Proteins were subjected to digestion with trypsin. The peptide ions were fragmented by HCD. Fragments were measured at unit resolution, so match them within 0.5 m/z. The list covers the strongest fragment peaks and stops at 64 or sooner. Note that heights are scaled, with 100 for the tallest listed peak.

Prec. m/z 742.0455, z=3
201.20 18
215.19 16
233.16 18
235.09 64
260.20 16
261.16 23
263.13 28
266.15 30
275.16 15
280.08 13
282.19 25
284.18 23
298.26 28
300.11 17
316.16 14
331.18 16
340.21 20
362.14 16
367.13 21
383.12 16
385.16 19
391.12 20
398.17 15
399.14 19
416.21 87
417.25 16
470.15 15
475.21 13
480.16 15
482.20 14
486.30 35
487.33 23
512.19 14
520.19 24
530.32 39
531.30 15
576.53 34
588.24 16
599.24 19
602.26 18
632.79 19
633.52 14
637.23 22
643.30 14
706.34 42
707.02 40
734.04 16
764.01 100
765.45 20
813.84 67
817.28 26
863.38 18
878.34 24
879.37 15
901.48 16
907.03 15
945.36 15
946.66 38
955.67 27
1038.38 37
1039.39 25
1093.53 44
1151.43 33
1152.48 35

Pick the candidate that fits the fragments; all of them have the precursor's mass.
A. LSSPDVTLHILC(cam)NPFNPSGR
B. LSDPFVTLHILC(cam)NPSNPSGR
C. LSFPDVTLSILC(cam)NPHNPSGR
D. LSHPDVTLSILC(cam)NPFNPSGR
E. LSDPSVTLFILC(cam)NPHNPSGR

Final answer: E, LSDPSVTLFILC(cam)NPHNPSGR. How many b and y ions match? 8 for A, 4 for B, 11 for C, 5 for D and 16 for E.

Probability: 99%
Fragment matches: 416.21 -> y4, 530.32 -> y5, 878.34 -> y8, 1038.38 -> y9, 1151.43 -> y10, 576.53 -> y10++, 632.79 -> y11++, 706.34 -> y12++, 813.84 -> y14++, 863.38 -> y15++, 637.23 -> y17+++, 201.20 -> b2, 316.16 -> b3, 599.24 -> b6, 398.17 -> y4-H2O, 399.14 -> y4-NH3, 512.19 -> y5-H2O, 482.20 -> b5-H2O, 385.16 -> a4, 417.25 -> y4 13C, 531.30 -> y5 13C, 879.37 -> y8 13C, 1039.39 -> y9 13C